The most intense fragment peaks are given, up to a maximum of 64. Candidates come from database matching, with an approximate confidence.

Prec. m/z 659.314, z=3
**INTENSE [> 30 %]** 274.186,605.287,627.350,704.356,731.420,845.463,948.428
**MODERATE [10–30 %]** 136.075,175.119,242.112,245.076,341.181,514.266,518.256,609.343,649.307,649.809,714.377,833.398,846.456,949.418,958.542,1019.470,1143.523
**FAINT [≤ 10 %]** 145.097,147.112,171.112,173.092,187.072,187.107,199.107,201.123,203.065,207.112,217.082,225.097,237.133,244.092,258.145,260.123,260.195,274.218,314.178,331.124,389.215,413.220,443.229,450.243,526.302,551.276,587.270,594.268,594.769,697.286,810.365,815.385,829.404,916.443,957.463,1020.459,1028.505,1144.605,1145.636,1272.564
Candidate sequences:
#1 TPPFAISDQADEVSEDVR | 0.98
Modifications: none
Formula: C84H130N22O33
Calculated monoisotopic mass: 1974.9171 Da
Explained intensity: 62%
Protein: Aspartate--tRNA(Asp/Asn) ligase (aspS, A0ABM5LZS3)
Residues: 110-127
Taxon: Bacillus atrophaeus
Precursor neutral mass: 1974.920 Da
Peak assignments: {"605.29": "y5", "274.19": "y2", "627.35": "b6", "704.36": "y6", "948.43": "y8", "833.40": "y7", "514.27": "b5", "175.12": "y1", "1019.47": "y9", "245.08": "internal DE", "609.34": "b6-H2O", "518.26": "y4", "714.38": "b7", "1143.52": "b11", "957.46": "b9", "171.11": "a2", "829.40": "b8", "526.30": "internal PPFAI", "1272.56": "b12", "203.07": "internal SD", "815.39": "y7-H2O", "244.09": "internal DQ", "217.08": "internal SE", "199.11": "b2", "413.22": "internal PPFA", "389.22": "y3", "587.27": "y5-H2O", "1028.51": "b10", "331.12": "internal SDQ", "187.11": "internal VS", "187.07": "internal AD", "443.23": "b4", "201.12": "internal IS"}
Probably co-isolated: TASVINPAIAFGR [z=2] - b2 173.09, b3 260.12, y4 450.24, y7 731.42, y8 845.46, y9 958.54

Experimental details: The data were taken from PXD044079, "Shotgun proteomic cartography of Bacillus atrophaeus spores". Sample from Bacillus atrophaeus ATCC 9372. Conditions of this sample: strain: ATCC 9372; material: spores; extract: SDS-PAGE single band, trypsin digest. The peptides come from proteins digested with trypsin. The experiment used Q Exactive HF as its mass spectrometer.